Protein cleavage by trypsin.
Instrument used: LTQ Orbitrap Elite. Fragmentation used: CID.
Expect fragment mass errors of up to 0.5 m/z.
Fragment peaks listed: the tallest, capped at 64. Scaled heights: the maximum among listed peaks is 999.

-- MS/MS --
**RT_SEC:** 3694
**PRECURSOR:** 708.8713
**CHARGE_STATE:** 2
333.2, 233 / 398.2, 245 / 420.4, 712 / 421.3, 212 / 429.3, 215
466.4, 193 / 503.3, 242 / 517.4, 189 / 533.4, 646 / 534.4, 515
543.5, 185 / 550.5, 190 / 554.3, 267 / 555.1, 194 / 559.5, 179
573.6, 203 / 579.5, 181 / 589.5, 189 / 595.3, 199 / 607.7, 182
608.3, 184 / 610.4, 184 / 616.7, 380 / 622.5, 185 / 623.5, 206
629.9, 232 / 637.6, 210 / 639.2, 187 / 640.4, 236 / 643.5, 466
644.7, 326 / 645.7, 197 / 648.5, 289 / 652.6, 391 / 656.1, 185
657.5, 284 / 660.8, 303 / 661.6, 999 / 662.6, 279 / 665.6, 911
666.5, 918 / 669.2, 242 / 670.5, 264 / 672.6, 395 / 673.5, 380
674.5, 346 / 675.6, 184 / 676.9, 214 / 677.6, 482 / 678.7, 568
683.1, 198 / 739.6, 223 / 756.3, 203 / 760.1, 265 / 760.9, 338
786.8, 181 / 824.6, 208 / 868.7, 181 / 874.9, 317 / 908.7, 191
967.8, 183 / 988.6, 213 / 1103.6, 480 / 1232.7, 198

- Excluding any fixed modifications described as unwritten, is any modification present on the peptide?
  No reportable modification.

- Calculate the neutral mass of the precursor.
  Subtract 1.00728 from the m/z and multiply the result by 2: 1415.728 Da.

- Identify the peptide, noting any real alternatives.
  LAEDNNVQLSSVK - 99%

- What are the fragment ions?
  {"333.2": "y3", "420.4": "y4", "533.4": "y5", "661.6": "y6", "760.9": "y7", "874.9": "y8", "988.6": "y9", "1103.6": "y10", "1232.7": "y11", "652.6": "y12++", "429.3": "b4", "543.5": "b5", "657.5": "b6", "756.3": "b7", "640.4": "b6-NH3", "421.3": "y4 isotope", "662.6": "y6 isotope"}

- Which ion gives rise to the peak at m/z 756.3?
  At m/z 756.3 the ion is b7, which denotes the first 7 residues (LAEDNNV), charge 1+.

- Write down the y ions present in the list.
  y3, y4, y5, y6, y7, y8, y9, y10, y11 and y12.

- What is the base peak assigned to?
  Identity of m/z 661.6: y6 - the last 6 residues (QLSSVK), charge 1+.

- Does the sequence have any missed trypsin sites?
  No site was missed.